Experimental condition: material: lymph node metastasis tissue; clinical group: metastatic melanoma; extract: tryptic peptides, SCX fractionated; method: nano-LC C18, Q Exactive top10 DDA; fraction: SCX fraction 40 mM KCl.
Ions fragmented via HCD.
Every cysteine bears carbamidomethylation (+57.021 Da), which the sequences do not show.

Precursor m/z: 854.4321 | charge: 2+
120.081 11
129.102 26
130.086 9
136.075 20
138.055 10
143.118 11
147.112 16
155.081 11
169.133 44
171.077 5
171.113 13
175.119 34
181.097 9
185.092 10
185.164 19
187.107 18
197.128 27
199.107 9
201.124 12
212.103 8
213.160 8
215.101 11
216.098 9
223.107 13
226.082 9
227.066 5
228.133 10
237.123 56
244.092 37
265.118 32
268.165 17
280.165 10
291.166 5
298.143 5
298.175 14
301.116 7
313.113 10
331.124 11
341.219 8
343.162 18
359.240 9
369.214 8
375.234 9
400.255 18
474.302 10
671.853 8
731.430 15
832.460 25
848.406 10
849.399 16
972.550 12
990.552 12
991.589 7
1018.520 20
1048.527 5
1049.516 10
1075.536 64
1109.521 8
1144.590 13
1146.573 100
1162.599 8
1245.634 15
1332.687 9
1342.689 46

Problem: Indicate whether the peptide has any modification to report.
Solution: Nope.

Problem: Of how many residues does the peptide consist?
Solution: Length: 16 residues.

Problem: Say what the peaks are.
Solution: y11 at 1146.573 | y10 at 1075.536 | a2 at 237.123 | y13 at 1342.689 | internal-PV-CO at 169.133 | internal-GGE at 244.092 | y1 at 175.119 | b2 at 265.118 | internal-PV at 197.128 | y7 at 832.460 | imm(Y) at 136.075 | y9 at 1018.520 | internal-PVA at 268.165 | y12 at 1245.634 | internal-TPV at 298.175 | internal-VA at 171.113 | internal-VT at 201.124 | internal-VA-CO at 143.118 | y4 at 474.302 | internal-TPV-H2O at 280.165 | internal-VAG at 228.133 | internal-TP at 199.107 | internal-TP-H2O at 181.097 | internal-GGE-H2O at 226.082 | y3 at 375.234 | y13++ at 671.853 | internal-TPVA at 369.214

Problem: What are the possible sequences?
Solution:
1. TYTPVAGGETQEVTVR, 0.99

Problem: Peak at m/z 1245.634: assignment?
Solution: What appears at m/z 1245.634 is y12, namely the last 12 residues (VAGGETQEVTVR), charge 1+.

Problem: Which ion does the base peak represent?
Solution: m/z: 1146.573 | Ion: y11 | Description: the last 11 residues (AGGETQEVTVR), charge 1+

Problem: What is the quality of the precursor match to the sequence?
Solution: By calculation the m/z is 854.4310, which means an error of +1.2 ppm.